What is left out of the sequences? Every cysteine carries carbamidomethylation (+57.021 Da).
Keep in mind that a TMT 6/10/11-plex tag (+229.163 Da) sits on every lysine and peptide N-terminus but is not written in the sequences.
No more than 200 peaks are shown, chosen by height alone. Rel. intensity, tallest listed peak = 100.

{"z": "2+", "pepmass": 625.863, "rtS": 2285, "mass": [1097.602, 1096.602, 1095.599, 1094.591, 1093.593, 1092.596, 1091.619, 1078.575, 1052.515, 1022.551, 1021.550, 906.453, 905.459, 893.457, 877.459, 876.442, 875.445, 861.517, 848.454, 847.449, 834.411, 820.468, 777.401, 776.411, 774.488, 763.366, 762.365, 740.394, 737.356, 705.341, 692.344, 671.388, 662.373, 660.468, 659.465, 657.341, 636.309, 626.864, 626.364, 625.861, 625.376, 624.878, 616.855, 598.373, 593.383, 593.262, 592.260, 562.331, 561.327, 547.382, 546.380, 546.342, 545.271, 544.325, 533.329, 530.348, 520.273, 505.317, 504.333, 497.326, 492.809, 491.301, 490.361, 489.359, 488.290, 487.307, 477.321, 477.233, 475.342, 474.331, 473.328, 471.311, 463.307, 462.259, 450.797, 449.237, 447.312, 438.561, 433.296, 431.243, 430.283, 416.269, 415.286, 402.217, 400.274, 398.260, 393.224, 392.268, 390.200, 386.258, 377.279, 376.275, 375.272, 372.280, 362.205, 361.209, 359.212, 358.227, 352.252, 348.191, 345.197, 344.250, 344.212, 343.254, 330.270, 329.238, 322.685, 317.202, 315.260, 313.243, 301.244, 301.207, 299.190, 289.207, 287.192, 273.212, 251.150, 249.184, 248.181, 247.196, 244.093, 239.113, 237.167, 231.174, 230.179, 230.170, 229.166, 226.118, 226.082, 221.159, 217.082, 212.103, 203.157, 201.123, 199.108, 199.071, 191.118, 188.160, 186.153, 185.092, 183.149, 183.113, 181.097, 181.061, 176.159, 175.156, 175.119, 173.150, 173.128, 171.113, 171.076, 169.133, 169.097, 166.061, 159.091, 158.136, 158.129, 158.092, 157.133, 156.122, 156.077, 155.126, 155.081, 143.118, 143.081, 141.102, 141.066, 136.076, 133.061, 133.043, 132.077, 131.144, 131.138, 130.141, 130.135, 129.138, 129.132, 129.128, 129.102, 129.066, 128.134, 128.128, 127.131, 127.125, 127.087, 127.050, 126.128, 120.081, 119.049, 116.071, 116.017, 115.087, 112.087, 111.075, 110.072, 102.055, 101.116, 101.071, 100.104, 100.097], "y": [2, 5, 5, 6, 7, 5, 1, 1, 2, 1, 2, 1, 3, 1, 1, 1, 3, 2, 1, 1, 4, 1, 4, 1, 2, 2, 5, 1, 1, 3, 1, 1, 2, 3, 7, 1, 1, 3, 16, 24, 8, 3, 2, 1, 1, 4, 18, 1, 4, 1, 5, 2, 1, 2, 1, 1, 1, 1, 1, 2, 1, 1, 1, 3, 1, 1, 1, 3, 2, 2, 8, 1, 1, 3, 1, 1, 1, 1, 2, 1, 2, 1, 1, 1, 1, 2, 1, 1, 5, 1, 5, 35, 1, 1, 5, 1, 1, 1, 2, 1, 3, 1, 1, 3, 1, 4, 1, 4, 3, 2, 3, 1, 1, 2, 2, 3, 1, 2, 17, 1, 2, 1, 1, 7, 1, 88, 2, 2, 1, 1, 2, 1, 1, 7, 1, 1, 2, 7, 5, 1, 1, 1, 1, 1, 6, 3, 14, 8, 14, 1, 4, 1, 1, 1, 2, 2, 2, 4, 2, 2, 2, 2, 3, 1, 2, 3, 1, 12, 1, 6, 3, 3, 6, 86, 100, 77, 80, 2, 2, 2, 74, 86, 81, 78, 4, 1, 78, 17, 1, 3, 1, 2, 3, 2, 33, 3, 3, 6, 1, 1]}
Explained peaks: 376.275 [y(1)], 489.359 [y(2)], 546.380 [y(3)], 659.465 [y(4)], 774.488 [y(5)], 861.517 [y(6)], 390.200 [b(1)], 477.233 [b(2)], 592.260 [b(3)], 705.341 [b(4)], 762.365 [b(5)], 875.445 [b(6)], 362.205 [a(1)], 449.237 [a(2)], 847.449 [a(6)], 616.855 [precursor-H2O^2], 625.861 [precursor^2], 133.043 [C(cam) immonium], 230.170 [intact tag], 126.128 [reporter], 127.125 [reporter], 127.131 [reporter], 128.128 [reporter], 128.134 [reporter], 129.128 [reporter], 129.132 [reporter], 129.138 [reporter], 130.135 [reporter], 130.141 [reporter], 131.138 [reporter], 131.144 [reporter], 231.174 [intact tag iso1], 377.279 [y(1) iso1], 490.361 [y(2) iso1], 547.382 [y(3) iso1], 593.262 [b(3) iso1], 626.364 [precursor^2 iso1], 626.864 [precursor^2 iso2], 660.468 [y(4) iso1], 763.366 [b(5) iso1], 848.454 [a(6) iso1], 876.442 [b(6) iso1]
Possible identities: {"CSDLGLK": "99%"}
Mods: only the fixed ones
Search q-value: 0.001
Source protein: Biglycan (BGN, P21810)
Organism: Homo sapiens
Neutral mass: 1249.711 Da
Cleavage: one end was not made by the enzyme

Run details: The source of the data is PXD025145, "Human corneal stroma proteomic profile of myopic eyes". Sample origin: Homo sapiens. Recorded for this sample: run type: fraction series; material: corneal stroma tissue (surgical lenticule); clinical group: myopia; tmt channels: low myopia (3 pools) and high myopia (3 pools); fraction: fraction 8. The proteins were cleaved with trypsin. The measurements used Q Exactive as the mass spectrometer and HCD for fragmentation.